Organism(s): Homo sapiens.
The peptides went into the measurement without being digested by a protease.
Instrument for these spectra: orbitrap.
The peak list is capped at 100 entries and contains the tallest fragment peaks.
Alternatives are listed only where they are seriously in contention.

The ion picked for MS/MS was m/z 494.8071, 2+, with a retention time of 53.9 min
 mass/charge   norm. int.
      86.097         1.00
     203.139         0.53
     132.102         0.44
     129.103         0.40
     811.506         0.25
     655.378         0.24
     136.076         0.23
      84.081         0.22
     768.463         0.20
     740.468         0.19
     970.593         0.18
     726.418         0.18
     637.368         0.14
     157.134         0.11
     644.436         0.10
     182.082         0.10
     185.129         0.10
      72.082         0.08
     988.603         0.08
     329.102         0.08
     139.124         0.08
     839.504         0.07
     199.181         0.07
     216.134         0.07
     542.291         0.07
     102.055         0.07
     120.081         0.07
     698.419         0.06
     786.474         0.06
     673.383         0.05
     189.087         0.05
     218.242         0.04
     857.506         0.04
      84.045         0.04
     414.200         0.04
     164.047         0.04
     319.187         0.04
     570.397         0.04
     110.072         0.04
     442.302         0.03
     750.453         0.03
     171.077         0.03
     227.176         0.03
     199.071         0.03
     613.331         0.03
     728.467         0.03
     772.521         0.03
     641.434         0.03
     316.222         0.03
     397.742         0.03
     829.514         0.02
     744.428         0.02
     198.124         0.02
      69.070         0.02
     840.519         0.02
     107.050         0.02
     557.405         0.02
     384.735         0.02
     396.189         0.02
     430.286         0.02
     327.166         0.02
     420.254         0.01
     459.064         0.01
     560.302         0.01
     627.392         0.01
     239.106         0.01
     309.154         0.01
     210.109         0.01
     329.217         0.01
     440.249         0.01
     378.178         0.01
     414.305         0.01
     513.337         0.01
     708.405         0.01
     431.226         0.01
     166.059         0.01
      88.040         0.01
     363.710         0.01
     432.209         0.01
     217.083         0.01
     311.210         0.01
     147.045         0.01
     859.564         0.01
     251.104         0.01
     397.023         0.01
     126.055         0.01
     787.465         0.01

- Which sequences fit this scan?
  ESKSKLIAL
Posterior probability: 99%
Alternative assignments: none found

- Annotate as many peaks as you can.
  132.102 is y1, 203.139 is y2, 316.222 is y3, 557.405 is y5, 644.436 is y6, 772.521 is y7, 859.564 is y8, 430.286 is y8^2, 217.083 is b2, 432.209 is b4, 560.302 is b5, 673.383 is b6, 786.474 is b7, 857.506 is b8, 185.129 is y2-H2O, 199.071 is b2-H2O, 327.166 is b3-H2O, 414.200 is b4-H2O, 542.291 is b5-H2O, 655.378 is b6-H2O, 768.463 is b7-H2O, 384.735 is b7-H2O^2, 839.504 is b8-H2O, 420.254 is b8-H2O^2, 102.055 is a1, 189.087 is a2, 829.514 is a8, 988.603 is parent, 198.124 is int(SK-H2O), 199.181 is int(LI-CO), 216.134 is int(SK), 227.176 is int(LI), 311.210 is int(SKL-H2O), 329.217 is int(SKL), 442.302 is int(SKLI), 84.045 is imm. E-H2O, 84.081 is imm. K-NH3, 86.097 is imm. L/I

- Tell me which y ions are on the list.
  y1, y2, y3, y5, y6, y7 and y8.

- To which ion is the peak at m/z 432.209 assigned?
  m/z: 432.209 | Ion: b4 | Description: the first 4 residues (ESKS), charge 1+

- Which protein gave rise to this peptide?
  DNA-directed RNA polymerase I subunit RPA1 (POLR1A, O95602), residues 186 to 194.